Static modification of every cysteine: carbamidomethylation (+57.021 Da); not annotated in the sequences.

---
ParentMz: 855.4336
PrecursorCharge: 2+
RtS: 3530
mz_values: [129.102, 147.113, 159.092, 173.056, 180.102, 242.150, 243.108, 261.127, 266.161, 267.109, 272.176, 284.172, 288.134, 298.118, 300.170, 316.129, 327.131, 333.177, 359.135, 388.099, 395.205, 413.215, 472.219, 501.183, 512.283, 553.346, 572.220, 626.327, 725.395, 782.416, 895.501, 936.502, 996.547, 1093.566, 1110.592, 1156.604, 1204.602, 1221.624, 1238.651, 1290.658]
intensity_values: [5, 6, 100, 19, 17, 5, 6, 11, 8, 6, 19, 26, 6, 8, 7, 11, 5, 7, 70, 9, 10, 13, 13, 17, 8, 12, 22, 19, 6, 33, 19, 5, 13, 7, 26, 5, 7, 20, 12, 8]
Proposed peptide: (carb)-EWIQNTLGVNVEHK, probability 99%
Mods: carbamylation on the N-terminus | Elemental formula: C75H116N22O24 | Mass error: -0.4 ppm | Backbone bonds with an ion: 13 of 13
Peak annotations:
- y1-H2O, 129.102
- y1, 147.113
- imm(W), 159.092
- b1, 173.056
- IQ internal, 242.150
- QN internal, 243.108
- y2-H2O, 266.161
- EH internal, 267.109
- WI-CO internal, 272.176
- y2, 284.172
- WI internal, 300.170
- b2, 359.135
- y3-H2O, 395.205
- y3, 413.215
- b3, 472.219
- y4, 512.283
- y5, 626.327
- y6, 725.395
- y7, 782.416
- y8, 895.501
- y9, 996.547
- y10-NH3, 1093.566
- y10, 1110.592
- y11-NH3, 1221.624
- y11, 1238.651

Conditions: Sampled organism(s): Homo sapiens. Experimental condition: clinical group: histologically normal; time: adult; material: monocytes; extract: basic reversed-phase peptide fractionation; method: basic reversed-phase fractionation, LTQ Orbitrap Elite; fraction: 24. The proteins had been digested by trypsin. Fragmentation method: HCD.